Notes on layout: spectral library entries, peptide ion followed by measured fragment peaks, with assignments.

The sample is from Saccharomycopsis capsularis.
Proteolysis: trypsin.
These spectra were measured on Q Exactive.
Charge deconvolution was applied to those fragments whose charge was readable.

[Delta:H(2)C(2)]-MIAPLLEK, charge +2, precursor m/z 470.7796
102.05 ... 16 <E immonium>
112.11 ... 77
120.08 ... 46
123.12 ... 47
129.10 ... 119 <y1-H2O+>
129.43 ... 14
130.07 ... 1000 <a1+>
130.09 ... 100 <y1-NH3+>
141.09 ... 52
141.10 ... 56 <internal AP-CO>
147.11 ... 125 <y1+>
150.15 ... 14
157.10 ... 15
158.06 ... 217 <b1+>
165.05 ... 22
167.08 ... 17
169.10 ... 60 <internal AP>
169.13 ... 52
171.08 ... 17
183.15 ... 158 <internal PL-CO>
202.11 ... 67
211.14 ... 145 <internal PL>
212.10 ... 15
213.16 ... 18
215.08 ... 20
215.14 ... 25
216.12 ... 147
217.08 ... 26
229.15 ... 46
240.14 ... 31
240.16 ... 85
243.15 ... 493 <a2+>
250.15 ... 46
258.14 ... 86 <y2-H2O+>
264.17 ... 46
271.15 ... 169 <b2+>
276.16 ... 85 <y2+>
282.18 ... 130 <internal IAP>
309.09 ... 15
324.23 ... 68 <internal PLL>
342.18 ... 84 <b3+>
367.27 ... 37
382.36 ... 17
389.24 ... 166 <y3+>
395.26 ... 44 <internal IAPL>
409.22 ... 17
453.27 ... 87 <internal PLLE>
496.31 ... 17
524.30 ... 52
541.72 ... 38
599.37 ... 135 <y5+>
670.41 ... 328 <y6+>
733.52 ... 15
945.18 ... 18
ID confidence: probable